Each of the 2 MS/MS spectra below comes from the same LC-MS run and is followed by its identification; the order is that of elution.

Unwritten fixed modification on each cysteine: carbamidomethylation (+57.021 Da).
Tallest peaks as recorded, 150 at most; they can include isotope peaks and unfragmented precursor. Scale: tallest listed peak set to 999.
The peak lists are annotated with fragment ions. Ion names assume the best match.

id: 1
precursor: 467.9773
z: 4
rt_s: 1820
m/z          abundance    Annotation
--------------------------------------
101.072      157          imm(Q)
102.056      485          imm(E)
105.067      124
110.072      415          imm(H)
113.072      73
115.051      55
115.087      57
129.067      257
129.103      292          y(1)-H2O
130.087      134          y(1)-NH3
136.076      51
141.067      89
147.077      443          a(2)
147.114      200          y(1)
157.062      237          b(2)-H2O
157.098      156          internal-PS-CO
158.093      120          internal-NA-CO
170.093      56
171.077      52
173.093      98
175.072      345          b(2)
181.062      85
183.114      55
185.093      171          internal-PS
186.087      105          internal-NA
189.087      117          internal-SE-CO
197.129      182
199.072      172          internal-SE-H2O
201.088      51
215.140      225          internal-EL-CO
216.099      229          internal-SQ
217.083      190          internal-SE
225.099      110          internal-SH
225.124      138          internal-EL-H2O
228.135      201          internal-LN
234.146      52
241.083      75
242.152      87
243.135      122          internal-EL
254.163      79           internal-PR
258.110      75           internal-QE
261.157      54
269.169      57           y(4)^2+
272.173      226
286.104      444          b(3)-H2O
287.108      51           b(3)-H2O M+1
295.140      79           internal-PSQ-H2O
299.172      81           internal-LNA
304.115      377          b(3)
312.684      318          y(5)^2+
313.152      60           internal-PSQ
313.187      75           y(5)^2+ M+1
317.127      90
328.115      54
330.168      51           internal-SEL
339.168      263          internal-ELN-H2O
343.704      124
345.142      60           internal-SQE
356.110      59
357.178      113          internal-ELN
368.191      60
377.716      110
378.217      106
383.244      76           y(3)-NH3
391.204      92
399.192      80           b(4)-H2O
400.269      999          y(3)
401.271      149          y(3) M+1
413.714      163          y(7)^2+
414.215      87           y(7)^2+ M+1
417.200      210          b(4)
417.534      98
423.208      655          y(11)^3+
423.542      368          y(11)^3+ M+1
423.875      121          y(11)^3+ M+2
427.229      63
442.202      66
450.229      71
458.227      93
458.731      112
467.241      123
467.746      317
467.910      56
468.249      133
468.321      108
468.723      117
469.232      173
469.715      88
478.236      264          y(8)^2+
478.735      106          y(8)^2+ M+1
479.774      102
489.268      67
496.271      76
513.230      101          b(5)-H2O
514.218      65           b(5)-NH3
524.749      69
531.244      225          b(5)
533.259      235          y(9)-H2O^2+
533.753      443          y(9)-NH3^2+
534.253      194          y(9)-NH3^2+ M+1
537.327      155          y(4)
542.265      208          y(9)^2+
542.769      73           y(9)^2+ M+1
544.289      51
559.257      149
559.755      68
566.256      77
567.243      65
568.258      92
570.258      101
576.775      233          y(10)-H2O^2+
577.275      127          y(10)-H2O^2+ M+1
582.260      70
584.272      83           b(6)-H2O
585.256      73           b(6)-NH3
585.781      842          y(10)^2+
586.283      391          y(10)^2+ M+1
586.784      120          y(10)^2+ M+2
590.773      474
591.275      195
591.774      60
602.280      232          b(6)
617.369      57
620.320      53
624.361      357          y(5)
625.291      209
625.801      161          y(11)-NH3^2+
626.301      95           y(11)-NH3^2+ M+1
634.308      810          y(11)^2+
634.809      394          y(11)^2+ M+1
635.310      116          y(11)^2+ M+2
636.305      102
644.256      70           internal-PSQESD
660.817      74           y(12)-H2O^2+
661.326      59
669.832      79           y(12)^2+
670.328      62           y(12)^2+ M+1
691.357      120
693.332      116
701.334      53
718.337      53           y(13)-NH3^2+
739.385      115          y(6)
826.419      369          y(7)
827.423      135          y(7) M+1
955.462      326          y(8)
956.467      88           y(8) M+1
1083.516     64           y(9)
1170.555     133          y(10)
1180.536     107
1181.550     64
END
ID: SSELNAPSQESDSHPRK
Confidence: high
Chemical formula: C75H121N25O31
Precursor error: +7.5 ppm
Residues whose order the peaks leave open: P15-R16

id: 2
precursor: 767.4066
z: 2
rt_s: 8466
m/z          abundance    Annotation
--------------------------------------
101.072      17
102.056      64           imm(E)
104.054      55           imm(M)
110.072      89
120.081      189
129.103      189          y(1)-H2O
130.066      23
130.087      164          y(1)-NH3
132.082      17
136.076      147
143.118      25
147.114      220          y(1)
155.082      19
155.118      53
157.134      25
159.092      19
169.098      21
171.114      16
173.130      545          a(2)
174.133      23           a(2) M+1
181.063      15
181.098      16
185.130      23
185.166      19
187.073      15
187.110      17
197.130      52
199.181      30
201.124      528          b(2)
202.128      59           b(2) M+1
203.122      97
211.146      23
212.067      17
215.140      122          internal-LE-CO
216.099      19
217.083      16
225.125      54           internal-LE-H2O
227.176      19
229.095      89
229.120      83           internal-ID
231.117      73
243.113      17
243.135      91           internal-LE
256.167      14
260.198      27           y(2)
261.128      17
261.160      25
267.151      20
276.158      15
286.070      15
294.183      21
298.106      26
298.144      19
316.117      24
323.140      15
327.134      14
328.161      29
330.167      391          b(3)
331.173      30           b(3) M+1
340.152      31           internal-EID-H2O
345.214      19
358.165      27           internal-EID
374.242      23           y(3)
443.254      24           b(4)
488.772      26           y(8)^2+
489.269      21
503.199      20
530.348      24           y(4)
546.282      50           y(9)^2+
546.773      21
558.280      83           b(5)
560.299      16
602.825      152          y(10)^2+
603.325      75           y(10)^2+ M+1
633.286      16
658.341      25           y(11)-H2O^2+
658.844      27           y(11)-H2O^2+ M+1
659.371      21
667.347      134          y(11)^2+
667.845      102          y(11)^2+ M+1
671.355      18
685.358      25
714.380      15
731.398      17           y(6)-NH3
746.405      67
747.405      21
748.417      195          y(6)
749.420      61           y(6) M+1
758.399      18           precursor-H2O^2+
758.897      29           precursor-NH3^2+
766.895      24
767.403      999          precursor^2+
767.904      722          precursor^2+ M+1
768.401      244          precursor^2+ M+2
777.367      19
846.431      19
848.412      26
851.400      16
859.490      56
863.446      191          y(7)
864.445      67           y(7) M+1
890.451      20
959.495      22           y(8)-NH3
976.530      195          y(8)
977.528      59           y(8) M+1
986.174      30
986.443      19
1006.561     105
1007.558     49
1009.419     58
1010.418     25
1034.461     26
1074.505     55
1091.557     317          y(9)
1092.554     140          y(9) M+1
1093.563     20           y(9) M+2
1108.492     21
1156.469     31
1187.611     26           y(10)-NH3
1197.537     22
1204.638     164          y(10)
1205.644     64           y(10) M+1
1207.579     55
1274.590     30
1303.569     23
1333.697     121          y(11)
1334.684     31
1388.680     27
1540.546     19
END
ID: SLEIDLDSMRNLK
Confidence: high
Chemical formula: C64H112N18O23S
Precursor error: +7.7 ppm
Residues whose order the peaks leave open: S1-L2, S8-M9

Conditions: The sample is from Homo sapiens. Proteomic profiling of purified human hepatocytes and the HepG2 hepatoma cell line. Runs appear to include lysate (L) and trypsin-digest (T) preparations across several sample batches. Sample details: method: Q Exactive, LC-MS/MS. Note that fragmentation was by HCD.